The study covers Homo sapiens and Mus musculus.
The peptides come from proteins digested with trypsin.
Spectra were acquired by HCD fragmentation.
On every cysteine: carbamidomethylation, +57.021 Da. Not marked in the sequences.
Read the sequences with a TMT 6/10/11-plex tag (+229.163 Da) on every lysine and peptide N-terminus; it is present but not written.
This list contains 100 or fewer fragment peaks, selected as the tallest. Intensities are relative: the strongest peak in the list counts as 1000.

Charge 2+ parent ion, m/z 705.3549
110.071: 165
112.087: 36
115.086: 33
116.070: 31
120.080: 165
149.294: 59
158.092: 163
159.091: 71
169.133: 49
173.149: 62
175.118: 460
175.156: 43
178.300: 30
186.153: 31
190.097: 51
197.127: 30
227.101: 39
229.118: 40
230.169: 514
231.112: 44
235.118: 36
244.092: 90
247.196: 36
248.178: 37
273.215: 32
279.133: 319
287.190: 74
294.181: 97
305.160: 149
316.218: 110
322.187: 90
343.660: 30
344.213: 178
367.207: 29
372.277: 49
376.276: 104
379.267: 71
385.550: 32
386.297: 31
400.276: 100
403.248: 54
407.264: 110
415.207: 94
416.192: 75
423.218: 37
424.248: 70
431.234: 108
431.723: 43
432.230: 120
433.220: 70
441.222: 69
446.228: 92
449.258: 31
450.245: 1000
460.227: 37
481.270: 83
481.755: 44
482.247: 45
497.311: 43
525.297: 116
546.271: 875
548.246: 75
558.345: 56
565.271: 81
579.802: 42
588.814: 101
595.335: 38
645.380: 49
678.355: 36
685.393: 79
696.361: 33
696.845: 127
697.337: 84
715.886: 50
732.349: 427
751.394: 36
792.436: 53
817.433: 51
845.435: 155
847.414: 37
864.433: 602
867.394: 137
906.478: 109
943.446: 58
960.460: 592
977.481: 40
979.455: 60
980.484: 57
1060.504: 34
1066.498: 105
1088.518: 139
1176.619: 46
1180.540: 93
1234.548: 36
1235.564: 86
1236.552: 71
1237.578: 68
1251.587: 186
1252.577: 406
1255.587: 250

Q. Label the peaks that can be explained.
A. imm(R-NH3) 112.087, imm(F) 120.080, y1-NH3 158.092, imm(W) 159.091, y1 175.118, ID internal 229.118, cleaved tag 230.169, DQ internal 244.092, y2-NH3 305.160, a1 316.218, y2 322.187, b1 344.213, a2 403.248, y3-NH3 433.220, y3 450.245, b3 546.271, y4-NH3 548.246, y4 565.271, y5 678.355, prec-NH3++ 696.845, b4 732.349, a5 817.433, b5 845.435, y6-NH3 847.414, y6 864.433, b6 960.460, y7 979.455, y8 1066.498, b7 1088.518

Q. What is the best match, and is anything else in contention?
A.
1. NSDWIDQFR (secure)

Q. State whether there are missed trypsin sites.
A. None present.

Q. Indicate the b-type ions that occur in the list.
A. b1, b3, b4, b5, b6 and b7.

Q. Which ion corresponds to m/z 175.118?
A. The annotation at m/z 175.118 is y1, which stands for the last residue (R), charge 1+.

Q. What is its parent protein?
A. C-Jun-amino-terminal kinase-interacting protein 1 (Mapk8ip1, Q9WVI9, Mus musculus), residues 556 to 564.